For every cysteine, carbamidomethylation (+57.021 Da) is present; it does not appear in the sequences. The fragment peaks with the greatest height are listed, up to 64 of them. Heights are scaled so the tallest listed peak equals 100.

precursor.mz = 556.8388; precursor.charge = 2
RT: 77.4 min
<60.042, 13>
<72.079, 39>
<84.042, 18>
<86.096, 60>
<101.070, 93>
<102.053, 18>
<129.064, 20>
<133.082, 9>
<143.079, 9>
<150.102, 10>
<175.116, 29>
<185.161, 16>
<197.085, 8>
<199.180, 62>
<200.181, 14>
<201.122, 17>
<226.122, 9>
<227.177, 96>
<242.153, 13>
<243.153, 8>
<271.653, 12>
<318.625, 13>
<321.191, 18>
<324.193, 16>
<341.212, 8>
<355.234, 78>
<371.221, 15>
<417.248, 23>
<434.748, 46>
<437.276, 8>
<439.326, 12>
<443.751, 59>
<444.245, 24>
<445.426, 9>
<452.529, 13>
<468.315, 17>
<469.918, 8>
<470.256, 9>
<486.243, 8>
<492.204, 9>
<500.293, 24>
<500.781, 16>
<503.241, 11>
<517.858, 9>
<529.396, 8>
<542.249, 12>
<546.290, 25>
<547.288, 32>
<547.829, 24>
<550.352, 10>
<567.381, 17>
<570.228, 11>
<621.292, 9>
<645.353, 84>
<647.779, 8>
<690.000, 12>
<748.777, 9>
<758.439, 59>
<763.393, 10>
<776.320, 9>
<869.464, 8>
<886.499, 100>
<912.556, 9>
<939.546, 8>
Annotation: V immonium (72.079), L/I immonium (86.096), Q immonium (101.070), E immonium (102.053), y1 (175.116), a2 (199.180), b2 (227.177), b3 (355.234), y3 (417.248), y7-H2O 2+ (434.748), y7 2+ (443.751), b4 (468.315), internal QLVE (470.256), y8 2+ (500.293), y4 (546.290), precursor-H2O 2+ (547.829), b5-NH3 (550.352), b5 (567.381), y5 (645.353), y6 (758.439), y7-NH3 (869.464), y7 (886.499)
Putative peptide: LLQLVEELR, probability 0.99
Mods: none
Monoisotopic mass: 1111.6601 Da
Explained intensity: 66%
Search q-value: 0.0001
Source protein: DNA-directed RNA polymerase subunit Rpo1C (rpoA'', I3R1G3)
Protein positions: 222-230
Organism: Haloferax mediterranei
Neutral mass: 1111.663 Da

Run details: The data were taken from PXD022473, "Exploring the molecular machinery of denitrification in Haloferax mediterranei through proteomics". The material is from Haloferax mediterranei ATCC 33500. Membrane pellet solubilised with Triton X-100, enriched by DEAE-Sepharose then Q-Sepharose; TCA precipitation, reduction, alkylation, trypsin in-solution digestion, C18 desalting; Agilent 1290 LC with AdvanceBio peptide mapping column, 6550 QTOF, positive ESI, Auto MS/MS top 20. Recorded for this sample: strain: R-4 (ATCC 33500); material: membrane fraction (detergent micelles); genotype: wild type; treatment: anaerobic with 50 mM nitrate (denitrifying); time: 6 days anaerobic incubation; medium: 20% salt water with 0.5% yeast extract; extract: Triton X-100 solubilised membrane proteins; method: reversed-phase peptide LC, positive ESI QTOF, Auto MS/MS. Protease: trypsin. Spectra were acquired by CID fragmentation.